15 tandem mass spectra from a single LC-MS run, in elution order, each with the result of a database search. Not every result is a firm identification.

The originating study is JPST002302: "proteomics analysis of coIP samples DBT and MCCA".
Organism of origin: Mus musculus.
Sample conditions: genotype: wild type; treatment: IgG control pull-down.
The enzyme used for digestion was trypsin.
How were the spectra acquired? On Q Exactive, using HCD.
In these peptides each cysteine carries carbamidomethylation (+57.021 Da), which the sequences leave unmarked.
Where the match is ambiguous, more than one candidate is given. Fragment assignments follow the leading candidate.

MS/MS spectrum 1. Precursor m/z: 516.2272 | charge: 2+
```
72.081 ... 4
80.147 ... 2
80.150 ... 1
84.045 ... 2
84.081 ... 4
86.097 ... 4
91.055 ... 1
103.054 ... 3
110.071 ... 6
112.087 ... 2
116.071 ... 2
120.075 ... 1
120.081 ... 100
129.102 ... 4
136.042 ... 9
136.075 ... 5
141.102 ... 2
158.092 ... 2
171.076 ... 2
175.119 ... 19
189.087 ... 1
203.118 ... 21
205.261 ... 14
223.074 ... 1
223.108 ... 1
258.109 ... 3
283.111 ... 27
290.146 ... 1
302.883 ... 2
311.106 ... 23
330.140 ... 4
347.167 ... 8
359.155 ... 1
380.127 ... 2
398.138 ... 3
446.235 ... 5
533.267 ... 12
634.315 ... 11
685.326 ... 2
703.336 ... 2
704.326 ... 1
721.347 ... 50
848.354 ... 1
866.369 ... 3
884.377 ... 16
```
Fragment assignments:
y1 +R 175.12
y2 +D 290.15
y3 +G 347.17
y4 +V 446.24
y5 +S 533.27
y6 +T 634.32
y7 +S 721.35
y8 +M[Dioxidation] 884.38
b2 +FM[Dioxidation] 311.11
b3 +S 398.14
y1-NH3 158.09
y3-NH3 330.14
y7-H2O 703.34
y7-NH3 704.33
y8-H2O 866.37
b3-H2O 380.13
a2 283.11
ST-H2O internal 171.08
ST internal 189.09
SVGD internal 359.16
imm V 72.08
imm R-NH3 112.09
imm F 120.08
Call: FM[Dioxidation]STSVGDR (90%)

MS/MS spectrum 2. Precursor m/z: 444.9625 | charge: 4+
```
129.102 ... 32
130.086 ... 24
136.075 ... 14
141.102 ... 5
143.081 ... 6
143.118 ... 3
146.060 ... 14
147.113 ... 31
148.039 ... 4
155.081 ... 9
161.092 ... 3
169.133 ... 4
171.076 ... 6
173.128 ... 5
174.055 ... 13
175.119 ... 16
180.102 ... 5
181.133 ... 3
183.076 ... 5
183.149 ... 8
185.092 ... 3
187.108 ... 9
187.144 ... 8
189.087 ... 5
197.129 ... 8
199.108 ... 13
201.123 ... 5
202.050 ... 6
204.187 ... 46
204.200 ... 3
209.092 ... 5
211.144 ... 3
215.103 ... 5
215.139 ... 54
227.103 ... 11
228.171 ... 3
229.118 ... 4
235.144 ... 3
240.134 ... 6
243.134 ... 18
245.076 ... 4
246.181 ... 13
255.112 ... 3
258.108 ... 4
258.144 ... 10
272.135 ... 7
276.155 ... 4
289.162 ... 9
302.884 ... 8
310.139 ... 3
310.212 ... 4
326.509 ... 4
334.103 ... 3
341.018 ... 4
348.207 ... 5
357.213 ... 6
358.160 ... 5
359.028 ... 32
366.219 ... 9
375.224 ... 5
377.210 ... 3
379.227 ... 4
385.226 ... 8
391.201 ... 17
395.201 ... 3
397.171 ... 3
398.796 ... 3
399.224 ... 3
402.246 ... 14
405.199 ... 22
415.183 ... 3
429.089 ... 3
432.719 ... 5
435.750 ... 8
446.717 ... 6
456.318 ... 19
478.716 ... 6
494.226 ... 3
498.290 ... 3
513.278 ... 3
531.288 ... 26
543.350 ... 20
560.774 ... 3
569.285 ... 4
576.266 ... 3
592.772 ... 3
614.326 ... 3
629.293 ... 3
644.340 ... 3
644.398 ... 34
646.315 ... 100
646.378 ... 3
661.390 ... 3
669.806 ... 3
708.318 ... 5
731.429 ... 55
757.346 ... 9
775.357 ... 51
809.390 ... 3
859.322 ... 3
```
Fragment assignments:
y1 +K 147.11
y2 +E 276.16
y3 +V 375.22
y5 +DW[Dioxidation] 708.32
b6 809.39
b6²⁺ 405.20
b7²⁺ +M[Oxidation] 478.72
b9²⁺ +ID 592.77
y1-H2O 129.10
y1-NH3 130.09
y2-H2O 258.14
y3-H2O 357.21
y4-NH3 576.27
Call: RKEEEHM[Oxidation]IDW[Dioxidation]VEK (40%) / other (60%)

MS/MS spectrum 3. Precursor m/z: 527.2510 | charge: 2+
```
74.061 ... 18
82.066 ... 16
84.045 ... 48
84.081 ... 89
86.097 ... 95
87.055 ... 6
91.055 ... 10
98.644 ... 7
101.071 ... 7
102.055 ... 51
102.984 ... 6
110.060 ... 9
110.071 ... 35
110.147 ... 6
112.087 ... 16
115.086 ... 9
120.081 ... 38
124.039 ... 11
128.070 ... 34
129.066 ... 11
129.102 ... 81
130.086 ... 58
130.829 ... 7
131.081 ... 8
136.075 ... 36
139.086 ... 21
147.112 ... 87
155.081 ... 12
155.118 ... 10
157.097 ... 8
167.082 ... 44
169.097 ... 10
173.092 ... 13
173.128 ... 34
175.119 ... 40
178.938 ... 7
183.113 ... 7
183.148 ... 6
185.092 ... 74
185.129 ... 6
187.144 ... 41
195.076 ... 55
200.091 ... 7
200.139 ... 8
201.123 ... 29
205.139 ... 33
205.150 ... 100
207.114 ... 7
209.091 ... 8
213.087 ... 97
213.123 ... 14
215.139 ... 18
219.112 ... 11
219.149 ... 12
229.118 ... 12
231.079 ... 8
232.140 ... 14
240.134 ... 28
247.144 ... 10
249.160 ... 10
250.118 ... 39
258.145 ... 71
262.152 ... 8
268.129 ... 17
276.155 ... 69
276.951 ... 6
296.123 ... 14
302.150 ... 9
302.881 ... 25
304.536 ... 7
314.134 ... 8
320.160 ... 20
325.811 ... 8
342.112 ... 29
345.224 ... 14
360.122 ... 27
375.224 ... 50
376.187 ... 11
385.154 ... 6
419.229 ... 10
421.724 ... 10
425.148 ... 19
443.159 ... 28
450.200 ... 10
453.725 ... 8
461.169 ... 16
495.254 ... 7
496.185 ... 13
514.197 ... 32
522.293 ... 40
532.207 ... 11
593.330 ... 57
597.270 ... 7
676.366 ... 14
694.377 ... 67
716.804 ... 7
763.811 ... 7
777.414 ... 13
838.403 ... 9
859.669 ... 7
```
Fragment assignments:
y1 +K 147.11
y2 +E 276.16
y3 +V 375.22
y4 +F 522.29
y5 +A 593.33
y6 +T 694.38
b2 +[Delta:H(2)C(2)]-EG 213.09
b3 +M[Oxidation] 360.12
b4 +T 461.17
b5 +A 532.21
y1-H2O 129.10
y1-NH3 130.09
y2-H2O 258.15
y6-H2O 676.37
y7-CH4SO 777.41
b2-H2O 195.08
b3-CH4SO 296.12
b3-H2O 342.11
b4-H2O 443.16
b5-H2O 514.20
a1 128.07
a2 185.09
precursor-CH4SO²⁺ 495.25
TAF-H2O internal 302.15
TAF internal 320.16
FVE internal 376.19
TAFV internal 419.23
imm T 74.06
imm E-H2O 84.05
imm K-NH3 84.08
imm E 102.06
imm F 120.08
Call: [Delta:H(2)C(2)]-EGM[Oxidation]TAFVEK (90%)

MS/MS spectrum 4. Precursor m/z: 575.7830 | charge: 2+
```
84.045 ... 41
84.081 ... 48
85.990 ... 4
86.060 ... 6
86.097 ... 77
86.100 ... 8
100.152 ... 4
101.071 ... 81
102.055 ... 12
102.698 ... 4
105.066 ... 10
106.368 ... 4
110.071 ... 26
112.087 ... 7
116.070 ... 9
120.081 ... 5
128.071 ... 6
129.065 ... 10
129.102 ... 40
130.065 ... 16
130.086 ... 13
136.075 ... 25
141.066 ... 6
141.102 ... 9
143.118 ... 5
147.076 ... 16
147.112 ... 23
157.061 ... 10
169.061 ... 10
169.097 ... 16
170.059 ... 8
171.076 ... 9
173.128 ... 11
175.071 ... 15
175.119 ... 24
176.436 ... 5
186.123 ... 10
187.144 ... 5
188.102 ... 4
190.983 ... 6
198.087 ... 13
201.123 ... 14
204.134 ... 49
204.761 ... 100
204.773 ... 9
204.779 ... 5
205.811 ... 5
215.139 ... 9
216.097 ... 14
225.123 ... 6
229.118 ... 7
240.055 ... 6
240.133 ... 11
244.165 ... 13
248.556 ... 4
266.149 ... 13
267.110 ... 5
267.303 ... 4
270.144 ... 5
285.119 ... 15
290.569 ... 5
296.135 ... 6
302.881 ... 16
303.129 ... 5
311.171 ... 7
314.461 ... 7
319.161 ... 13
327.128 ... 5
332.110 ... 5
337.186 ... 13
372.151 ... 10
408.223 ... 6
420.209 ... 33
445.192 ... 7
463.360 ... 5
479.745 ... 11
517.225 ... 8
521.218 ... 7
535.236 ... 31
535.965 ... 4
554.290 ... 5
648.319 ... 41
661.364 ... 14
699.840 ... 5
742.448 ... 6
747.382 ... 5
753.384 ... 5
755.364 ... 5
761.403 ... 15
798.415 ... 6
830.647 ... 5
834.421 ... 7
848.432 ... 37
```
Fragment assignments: -
Call: not identified

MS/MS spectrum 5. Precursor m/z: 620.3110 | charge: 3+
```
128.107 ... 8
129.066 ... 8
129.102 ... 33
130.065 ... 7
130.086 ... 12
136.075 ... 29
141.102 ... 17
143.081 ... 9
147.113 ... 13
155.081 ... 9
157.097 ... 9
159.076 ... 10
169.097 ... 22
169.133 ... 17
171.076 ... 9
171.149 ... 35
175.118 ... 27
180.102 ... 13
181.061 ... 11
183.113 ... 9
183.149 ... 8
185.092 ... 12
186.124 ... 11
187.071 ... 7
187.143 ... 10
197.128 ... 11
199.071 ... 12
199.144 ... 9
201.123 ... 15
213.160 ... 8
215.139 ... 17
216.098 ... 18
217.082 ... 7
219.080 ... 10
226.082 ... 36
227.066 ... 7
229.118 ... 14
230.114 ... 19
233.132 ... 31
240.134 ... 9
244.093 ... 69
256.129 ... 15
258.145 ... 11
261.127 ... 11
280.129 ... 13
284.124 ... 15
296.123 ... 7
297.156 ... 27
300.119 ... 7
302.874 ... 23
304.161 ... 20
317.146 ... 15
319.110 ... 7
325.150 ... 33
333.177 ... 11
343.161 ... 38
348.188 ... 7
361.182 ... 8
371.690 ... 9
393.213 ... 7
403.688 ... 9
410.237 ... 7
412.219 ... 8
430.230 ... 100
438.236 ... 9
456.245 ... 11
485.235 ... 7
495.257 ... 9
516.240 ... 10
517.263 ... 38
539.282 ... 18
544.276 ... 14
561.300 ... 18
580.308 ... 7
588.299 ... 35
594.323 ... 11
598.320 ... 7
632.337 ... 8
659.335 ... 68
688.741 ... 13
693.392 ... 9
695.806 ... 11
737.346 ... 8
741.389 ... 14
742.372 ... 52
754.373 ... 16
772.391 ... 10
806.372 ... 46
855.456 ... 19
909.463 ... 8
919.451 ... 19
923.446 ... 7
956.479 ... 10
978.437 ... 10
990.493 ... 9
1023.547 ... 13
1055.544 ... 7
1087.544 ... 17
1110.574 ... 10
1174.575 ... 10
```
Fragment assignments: -
Call: no peptide assigned

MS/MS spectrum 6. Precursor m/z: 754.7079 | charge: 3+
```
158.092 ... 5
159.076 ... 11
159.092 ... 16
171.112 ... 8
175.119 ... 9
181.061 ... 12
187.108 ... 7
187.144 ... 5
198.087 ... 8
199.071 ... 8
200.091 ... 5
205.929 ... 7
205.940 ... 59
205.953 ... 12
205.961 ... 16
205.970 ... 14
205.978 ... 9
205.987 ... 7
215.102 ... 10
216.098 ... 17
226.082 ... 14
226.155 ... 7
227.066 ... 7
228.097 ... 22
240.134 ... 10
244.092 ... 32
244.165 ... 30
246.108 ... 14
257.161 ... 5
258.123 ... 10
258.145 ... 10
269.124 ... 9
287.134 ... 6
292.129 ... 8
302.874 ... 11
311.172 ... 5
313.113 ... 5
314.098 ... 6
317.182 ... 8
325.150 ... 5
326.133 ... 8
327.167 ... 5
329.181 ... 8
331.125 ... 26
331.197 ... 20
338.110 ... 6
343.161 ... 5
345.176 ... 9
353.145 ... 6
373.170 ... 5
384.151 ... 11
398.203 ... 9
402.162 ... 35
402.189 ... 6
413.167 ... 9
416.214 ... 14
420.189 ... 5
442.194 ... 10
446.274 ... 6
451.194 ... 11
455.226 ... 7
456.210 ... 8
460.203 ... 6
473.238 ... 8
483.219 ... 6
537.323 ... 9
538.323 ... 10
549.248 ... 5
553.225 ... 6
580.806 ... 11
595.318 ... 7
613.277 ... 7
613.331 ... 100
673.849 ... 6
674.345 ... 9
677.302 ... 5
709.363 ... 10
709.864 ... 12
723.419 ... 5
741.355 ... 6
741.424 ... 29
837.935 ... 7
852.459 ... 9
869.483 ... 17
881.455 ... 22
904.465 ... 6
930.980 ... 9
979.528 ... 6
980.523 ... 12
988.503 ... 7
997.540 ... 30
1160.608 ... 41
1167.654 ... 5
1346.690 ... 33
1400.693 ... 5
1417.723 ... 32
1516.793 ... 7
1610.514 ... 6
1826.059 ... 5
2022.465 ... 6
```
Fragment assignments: -
Call: unknown

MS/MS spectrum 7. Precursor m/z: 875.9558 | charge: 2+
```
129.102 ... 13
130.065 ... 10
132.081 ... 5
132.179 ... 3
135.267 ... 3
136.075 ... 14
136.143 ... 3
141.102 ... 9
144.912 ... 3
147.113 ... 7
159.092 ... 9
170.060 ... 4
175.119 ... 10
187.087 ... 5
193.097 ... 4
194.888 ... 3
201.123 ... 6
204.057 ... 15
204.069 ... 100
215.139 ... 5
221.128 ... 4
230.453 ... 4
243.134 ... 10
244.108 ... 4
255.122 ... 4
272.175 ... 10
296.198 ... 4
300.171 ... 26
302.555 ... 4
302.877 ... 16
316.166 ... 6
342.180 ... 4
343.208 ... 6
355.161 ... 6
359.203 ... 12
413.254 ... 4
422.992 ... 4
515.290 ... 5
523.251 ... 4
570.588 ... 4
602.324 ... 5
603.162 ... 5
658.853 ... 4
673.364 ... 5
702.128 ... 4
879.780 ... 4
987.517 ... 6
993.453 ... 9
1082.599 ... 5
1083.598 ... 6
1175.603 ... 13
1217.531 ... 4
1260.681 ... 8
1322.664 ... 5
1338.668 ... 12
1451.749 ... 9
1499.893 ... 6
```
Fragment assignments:
y1 +R 175.12
y3 +P[Oxidation]A 359.20
y5 +GV 515.29
y6 +S 602.32
y7 +A 673.36
y10 +SNL 987.52
y12 +ST 1175.60
y13 +Y 1338.67
y14 +I 1451.75
b2 +LW 300.17
b3 +I 413.25
y3-NH3 342.18
a2 272.18
imm Y 136.08
imm W 159.09
Call: LWIYSTSNLASGVP[Oxidation]AR (70%) / other (30%)

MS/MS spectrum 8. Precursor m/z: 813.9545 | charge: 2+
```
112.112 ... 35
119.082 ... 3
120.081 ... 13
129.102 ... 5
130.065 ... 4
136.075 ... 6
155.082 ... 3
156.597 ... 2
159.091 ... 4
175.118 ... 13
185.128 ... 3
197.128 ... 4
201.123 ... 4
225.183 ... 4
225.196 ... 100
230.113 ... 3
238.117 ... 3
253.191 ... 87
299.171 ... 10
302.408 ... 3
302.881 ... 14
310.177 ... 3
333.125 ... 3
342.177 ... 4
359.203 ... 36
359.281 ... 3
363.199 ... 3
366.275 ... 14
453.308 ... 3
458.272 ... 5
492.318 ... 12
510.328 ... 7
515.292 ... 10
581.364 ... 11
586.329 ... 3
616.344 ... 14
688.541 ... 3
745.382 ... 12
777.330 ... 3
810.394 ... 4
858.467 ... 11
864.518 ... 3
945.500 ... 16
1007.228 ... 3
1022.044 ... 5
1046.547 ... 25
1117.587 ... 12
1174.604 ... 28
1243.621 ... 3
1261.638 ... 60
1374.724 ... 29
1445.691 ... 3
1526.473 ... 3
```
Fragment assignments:
y1 +R 175.12
y3 +PS 359.20
y4 +V 458.27
y5 +G 515.29
y6 +T 616.34
y7 +E 745.38
y8 +L 858.47
y9 +S 945.50
y10 +T 1046.55
y11 +A 1117.59
y12 +G 1174.60
y13 +S 1261.64
y14 +I 1374.72
b2 +[Delta:H(2)C(2)]-LL 253.19
b3 +I 366.28
b4 +S 453.31
b5 +G 510.33
b6 +A 581.36
y3-NH3 342.18
y13-H2O 1243.62
b5-H2O 492.32
b9-H2O 864.52
a1 112.11
a2 225.20
VP internal 197.13
IS internal 201.12
GAT internal 230.11
Call: [Delta:H(2)C(2)]-LLISGATSLETGVPSR (85%) / other (15%)

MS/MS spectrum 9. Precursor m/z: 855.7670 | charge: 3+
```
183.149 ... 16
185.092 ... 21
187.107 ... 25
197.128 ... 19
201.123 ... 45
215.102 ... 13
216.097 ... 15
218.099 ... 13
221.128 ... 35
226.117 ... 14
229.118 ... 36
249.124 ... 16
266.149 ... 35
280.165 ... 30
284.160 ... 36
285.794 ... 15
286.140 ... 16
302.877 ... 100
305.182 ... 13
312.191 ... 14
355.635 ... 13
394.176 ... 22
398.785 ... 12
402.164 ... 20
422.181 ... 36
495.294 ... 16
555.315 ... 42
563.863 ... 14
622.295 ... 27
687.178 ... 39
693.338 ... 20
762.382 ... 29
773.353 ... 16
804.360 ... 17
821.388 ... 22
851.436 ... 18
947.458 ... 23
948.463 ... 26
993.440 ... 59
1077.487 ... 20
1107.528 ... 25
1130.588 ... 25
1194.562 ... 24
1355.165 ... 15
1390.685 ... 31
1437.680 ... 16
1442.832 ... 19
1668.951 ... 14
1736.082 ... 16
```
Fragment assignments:
y3 +SCR 422.18
y5 +SI 622.30
y6 +A 693.34
y7 +Q 821.39
y9 +GD 993.44
b2 +DV 215.10
y7-NH3 804.36
a2 187.11
Call: DVVMTQTPLSLSVSLGDQASISCR with an M+1 precursor (90%)

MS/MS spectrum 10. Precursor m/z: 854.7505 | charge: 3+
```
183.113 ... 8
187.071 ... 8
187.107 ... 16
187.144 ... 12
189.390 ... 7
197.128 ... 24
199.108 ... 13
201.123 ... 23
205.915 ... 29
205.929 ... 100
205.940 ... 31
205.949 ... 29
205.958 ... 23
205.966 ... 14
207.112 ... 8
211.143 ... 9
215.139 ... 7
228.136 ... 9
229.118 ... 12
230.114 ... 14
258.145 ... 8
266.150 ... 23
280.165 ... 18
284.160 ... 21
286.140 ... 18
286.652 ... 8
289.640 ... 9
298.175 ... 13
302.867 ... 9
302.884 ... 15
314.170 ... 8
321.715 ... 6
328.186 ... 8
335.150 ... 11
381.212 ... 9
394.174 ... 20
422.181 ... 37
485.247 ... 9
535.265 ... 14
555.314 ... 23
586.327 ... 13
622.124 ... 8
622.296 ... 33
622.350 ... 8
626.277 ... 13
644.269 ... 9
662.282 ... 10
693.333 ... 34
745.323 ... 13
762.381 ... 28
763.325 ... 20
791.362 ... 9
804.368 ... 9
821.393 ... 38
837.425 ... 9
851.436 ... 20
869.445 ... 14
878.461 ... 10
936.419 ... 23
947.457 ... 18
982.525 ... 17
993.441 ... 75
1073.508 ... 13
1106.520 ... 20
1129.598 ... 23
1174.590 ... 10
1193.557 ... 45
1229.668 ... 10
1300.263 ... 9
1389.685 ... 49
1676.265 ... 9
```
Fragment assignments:
y2 +CR 335.15
y3 +S 422.18
y4 +I 535.27
y5 +S 622.30
y6 +A 693.33
y7 +Q 821.39
y8 +D 936.42
y9 +G 993.44
y10 +L 1106.52
y11 +S 1193.56
y13 +PV 1389.69
b2 +DA 187.07
b3 +V 286.14
b6 +M[Oxidation]TQ 662.28
b7 +T 763.33
y7-NH3 804.37
b6-H2O 644.27
b7-H2O 745.32
a3 258.15
PVS-H2O internal 266.15
PLS-H2O internal 280.17
PVS internal 284.16
PLS internal 298.18
Call: DAVM[Oxidation]TQTPLSLPVSLGDQASISCR (90%)

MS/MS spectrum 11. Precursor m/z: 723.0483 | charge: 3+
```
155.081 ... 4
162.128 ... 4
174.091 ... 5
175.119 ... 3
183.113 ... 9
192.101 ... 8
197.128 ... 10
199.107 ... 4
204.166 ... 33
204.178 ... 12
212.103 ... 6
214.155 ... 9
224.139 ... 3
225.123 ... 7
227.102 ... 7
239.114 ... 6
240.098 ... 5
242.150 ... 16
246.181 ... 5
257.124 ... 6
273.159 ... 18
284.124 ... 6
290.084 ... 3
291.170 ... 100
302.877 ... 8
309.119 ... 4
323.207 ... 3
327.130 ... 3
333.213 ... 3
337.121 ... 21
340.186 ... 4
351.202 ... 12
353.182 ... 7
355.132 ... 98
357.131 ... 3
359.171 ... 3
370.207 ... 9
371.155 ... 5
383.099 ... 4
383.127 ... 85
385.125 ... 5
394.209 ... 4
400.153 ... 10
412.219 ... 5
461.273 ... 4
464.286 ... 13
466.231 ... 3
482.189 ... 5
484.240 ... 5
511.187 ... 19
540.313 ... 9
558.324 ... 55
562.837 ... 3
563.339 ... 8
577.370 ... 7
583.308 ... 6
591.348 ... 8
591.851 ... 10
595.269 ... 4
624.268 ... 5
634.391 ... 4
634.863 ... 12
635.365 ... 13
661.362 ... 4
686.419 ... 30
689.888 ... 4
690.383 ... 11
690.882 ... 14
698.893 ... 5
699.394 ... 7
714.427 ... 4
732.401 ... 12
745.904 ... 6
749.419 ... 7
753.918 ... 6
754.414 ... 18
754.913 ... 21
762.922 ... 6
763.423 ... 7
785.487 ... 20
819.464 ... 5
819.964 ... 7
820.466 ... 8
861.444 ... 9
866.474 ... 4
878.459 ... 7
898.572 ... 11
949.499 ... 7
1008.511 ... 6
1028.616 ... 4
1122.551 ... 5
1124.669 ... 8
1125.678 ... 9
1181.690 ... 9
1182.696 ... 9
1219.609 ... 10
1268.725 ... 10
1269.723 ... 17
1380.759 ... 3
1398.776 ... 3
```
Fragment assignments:
y2 +VK 246.18
y3 +S 333.21
y5 +GA 461.27
y6 +P 558.32
y7 +K 686.42
y8 +V 785.49
y9 +L 898.57
y11 +PE 1124.67
y11²⁺ 562.84
y12 +G 1181.69
y12²⁺ 591.35
y13 +S 1268.73
y13²⁺ 634.86
y14²⁺ +Q 698.89
y15²⁺ +Q 762.92
y16²⁺ +L 819.46
y6-H2O 540.31
y14-H2O²⁺ 689.89
y14-NH3²⁺ 690.38
y15-H2O²⁺ 753.92
y15-NH3²⁺ 754.41
GPE internal 284.12
PEL internal 340.19
QIQ internal 370.21
SGPE internal 371.16
PGASV internal 412.22
y12²⁺+i 591.85
y13²⁺+i 635.37
y14-NH3²⁺+i 690.88
y14²⁺+i 699.39
y15-NH3²⁺+i 754.91
y15²⁺+i 763.42
y16²⁺+i 819.96
y16²⁺+2i 820.47
y11+i 1125.68
y12+i 1182.70
Call: CQIQLQQSGPELVKPGASVK (90%)

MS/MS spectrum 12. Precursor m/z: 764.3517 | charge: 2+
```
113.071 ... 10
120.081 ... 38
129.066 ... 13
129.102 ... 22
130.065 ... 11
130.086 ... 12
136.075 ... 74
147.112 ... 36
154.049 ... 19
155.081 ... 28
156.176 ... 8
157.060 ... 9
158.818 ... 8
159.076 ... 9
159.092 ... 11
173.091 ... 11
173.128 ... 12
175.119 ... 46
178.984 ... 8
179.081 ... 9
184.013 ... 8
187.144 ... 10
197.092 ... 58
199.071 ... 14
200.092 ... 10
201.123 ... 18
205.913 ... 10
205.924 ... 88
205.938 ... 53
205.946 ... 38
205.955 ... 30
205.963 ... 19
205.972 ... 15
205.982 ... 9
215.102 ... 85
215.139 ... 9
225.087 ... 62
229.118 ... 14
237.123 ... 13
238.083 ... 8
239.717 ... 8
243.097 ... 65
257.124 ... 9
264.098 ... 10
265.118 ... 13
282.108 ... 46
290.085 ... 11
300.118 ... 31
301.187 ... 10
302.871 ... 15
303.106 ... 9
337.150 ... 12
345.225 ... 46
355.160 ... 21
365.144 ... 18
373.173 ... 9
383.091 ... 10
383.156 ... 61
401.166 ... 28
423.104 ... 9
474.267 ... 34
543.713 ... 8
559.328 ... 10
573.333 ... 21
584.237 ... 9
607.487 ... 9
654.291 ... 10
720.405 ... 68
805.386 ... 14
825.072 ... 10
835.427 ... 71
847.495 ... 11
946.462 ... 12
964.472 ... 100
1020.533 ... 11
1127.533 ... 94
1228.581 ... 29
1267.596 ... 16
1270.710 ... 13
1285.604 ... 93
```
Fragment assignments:
y1 +R 175.12
y3 +GL 345.23
y4 +E 474.27
y5 +V 573.33
y6 +F 720.41
y7 +D 835.43
y8 +E 964.47
y9 +Y 1127.53
y10 +T 1228.58
y11 +G 1285.60
b2 +[Delta:H(2)C(2)]-DT 243.10
b3 +G 300.12
b4 +T 401.17
y8-H2O 946.46
y11-H2O 1267.60
b2-H2O 225.09
b3-H2O 282.11
b4-H2O 383.16
a2 215.10
a4 373.17
TG internal 159.08
VE-CO internal 201.12
VE internal 229.12
TY-CO internal 237.12
TY internal 265.12
imm F 120.08
imm Y 136.08
Call: [Delta:H(2)C(2)]-DTGTYEDFVEGLR (90%)

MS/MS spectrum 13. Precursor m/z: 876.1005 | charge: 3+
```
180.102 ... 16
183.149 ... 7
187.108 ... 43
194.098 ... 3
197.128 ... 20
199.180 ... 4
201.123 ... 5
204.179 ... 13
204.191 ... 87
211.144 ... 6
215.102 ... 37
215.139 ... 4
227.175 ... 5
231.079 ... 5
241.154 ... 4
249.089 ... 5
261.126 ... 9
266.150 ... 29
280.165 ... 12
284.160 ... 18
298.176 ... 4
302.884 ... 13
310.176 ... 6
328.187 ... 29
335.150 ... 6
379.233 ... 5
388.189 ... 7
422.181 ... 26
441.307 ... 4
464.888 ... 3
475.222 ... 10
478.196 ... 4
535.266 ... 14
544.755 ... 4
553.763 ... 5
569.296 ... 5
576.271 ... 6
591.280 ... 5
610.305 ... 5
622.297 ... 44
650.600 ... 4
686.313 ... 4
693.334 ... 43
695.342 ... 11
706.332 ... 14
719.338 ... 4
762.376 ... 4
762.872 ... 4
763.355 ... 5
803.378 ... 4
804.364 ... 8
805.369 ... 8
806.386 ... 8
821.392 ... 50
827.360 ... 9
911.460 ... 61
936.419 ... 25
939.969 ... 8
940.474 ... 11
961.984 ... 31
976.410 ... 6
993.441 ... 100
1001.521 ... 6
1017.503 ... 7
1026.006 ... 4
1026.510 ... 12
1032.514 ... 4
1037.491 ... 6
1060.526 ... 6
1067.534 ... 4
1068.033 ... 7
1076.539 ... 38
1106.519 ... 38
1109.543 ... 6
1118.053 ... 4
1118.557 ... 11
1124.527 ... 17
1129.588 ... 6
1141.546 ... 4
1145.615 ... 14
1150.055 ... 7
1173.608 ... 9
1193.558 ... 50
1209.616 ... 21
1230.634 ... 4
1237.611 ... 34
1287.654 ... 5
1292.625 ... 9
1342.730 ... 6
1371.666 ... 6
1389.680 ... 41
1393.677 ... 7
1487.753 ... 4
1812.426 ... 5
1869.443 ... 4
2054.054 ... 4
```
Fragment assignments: -
Call: no confident match

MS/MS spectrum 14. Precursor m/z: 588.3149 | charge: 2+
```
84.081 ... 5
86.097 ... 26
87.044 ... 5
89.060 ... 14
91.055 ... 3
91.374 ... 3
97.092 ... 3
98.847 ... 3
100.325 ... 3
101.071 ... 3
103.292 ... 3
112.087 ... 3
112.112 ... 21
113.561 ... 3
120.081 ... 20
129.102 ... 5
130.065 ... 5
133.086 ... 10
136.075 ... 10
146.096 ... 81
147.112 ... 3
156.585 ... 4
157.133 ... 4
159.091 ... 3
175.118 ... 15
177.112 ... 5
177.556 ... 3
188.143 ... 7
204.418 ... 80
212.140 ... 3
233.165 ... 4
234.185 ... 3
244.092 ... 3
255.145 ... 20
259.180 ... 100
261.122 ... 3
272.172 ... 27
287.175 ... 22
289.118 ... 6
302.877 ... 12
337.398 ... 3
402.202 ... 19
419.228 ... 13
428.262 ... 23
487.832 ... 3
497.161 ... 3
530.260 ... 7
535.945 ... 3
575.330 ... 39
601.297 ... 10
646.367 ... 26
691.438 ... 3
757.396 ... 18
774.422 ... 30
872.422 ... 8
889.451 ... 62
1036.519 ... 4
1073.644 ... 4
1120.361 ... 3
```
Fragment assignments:
y1 +R 175.12
y2 +P 272.17
y4 +GV 428.26
y5 +F 575.33
y6 +A 646.37
y7 +Q 774.42
y8 +D 889.45
y9 +F 1036.52
b2 +[Delta:H(2)C(2)]-LF 287.18
b3 +D 402.20
b4 +Q 530.26
b5 +A 601.30
y2-NH3 255.15
y7-NH3 757.40
y8-NH3 872.42
a1 112.11
a2 259.18
DQ internal 244.09
imm L/I 86.10
imm Q 101.07
imm R-NH3 112.09
imm F 120.08
Call: [Delta:H(2)C(2)]-LFDQAFGVPR (90%)

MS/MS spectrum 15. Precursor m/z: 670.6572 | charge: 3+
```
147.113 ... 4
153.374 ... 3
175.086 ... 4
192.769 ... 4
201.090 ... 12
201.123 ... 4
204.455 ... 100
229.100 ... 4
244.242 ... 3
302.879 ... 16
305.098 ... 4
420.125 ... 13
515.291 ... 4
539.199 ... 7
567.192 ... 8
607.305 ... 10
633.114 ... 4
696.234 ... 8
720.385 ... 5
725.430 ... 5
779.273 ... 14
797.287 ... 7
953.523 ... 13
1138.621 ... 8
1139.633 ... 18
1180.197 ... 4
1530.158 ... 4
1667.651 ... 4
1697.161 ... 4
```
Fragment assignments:
y1 +K 147.11
y6 725.43
y8 +PM 953.52
b2 +[Delta:H(2)C(2)]-M[Oxidation]M 305.10
b3 +D 420.13
b4 +F 567.19
b5 +E 696.23
b6 +T 797.29
b6-H2O 779.27
a4 539.20
PMLQH internal 607.31
PMLQHI internal 720.39
Call: [Delta:H(2)C(2)]-M[Oxidation]MDFETFLPMLQHISK (50%) / [Delta:H(2)C(2)]-MM[Oxidation]DFETFLPMLQHISK (35%)